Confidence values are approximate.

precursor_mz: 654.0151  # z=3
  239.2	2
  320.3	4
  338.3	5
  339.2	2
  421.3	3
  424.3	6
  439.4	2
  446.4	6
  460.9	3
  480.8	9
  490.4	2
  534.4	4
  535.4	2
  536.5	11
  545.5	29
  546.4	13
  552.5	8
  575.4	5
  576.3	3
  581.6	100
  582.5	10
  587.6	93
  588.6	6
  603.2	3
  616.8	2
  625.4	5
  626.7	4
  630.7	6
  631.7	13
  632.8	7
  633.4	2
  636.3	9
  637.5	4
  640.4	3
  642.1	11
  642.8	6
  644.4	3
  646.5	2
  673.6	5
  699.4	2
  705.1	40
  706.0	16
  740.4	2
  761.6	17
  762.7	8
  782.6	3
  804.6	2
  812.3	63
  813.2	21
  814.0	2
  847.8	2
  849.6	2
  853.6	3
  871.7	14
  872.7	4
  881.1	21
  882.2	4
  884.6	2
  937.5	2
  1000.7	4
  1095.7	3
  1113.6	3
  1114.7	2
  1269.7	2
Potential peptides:
#1 SLHTLFGDELC[+71.0371]KVASLR: very likely, 90%
Modified residues: propionamide on C11 | Elemental formula: C86H142N24O26S | Calculated mass: 1959.0248 Da | Mass error: -0.7 ppm | Bonds covered: 12 of 16 | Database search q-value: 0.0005 | Source protein: Albumin (ALB, P02769) | Organism: Bos taurus | Stretches of unproven order: S1-L2, A14-R17
Matched peaks:
581.6 y15-H2O+++
587.6 y15+++
812.3 y14++
705.1 y12++
545.5 y5
761.6 y13++
871.7 b8
631.7 y11++
546.4 y5 iso1
480.8 y8++
552.5 b5
446.4 y4
338.3 b3
673.6 y6
320.3 b3-H2O
534.4 b5-H2O
872.7 b8 iso1
1000.7 b9
603.2 y10++
853.6 b8-H2O
1113.6 b10
644.4 b11++
1095.7 b10-H2O
884.6 b16-H2O++
699.4 b6
847.8 y7
535.4 b5-H2O iso1
439.4 b4
1114.7 b10 iso1

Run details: The sample derives from Staphylococcus aureus. Experimental condition: genotype: srtA deletion; treatment: albumin bait; extract: albumin pull-down. The digesting enzyme was trypsin. Tandem mass spectra were obtained on LTQ Orbitrap Elite by means of CID fragmentation. Fragments were measured at unit resolution, so match them within 0.5 m/z.